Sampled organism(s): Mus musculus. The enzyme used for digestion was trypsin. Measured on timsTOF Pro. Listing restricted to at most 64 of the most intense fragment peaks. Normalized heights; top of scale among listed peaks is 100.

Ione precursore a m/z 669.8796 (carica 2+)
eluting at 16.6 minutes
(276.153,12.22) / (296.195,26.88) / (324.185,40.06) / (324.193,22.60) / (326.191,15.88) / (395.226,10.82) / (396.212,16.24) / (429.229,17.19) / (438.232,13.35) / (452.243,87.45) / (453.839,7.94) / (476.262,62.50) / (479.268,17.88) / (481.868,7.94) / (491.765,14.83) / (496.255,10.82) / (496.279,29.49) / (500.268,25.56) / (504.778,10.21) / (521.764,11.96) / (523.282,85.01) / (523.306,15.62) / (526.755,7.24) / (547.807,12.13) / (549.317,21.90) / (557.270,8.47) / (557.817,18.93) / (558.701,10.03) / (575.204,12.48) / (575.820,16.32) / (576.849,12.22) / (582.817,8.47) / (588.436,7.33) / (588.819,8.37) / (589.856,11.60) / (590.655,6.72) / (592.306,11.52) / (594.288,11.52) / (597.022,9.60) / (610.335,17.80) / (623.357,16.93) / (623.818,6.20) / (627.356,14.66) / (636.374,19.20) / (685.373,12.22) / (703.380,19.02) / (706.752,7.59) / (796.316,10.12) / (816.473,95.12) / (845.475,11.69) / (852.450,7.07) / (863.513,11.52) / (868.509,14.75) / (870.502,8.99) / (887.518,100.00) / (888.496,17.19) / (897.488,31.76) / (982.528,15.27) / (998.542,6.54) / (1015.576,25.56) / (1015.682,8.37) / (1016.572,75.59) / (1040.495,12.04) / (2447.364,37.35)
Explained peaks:
ion	m/z
y2	276.153
y4	476.262
y6	703.380
y7	816.473
y8	887.518
y9	1015.576
y10 2+	557.817
b3	324.193
b4	452.243
b5	523.282
b6	636.374
b8	863.513
y6-H2O	685.373
y8-NH3	870.502
y9-NH3	998.542
y10-NH3 2+	549.317
b8-H2O	845.475
a3	296.195
internal VSLE	429.229
Leading candidate: (pyro)-QLVQALQVSLEK
Reliability: confident, 99%
Chemical formula: C60H103N15O19; Cleavages seen: 7 of 11; Protein match: Golgin subfamily A member 3 (Golga3, P55937); Position in protein: 1168-1179; Organism: Mus musculus; Precursor neutral mass: 1337.745 Da; Order not fixed by the main ion series: Q1-L2, Q7-V8, S9-L10, E11-K12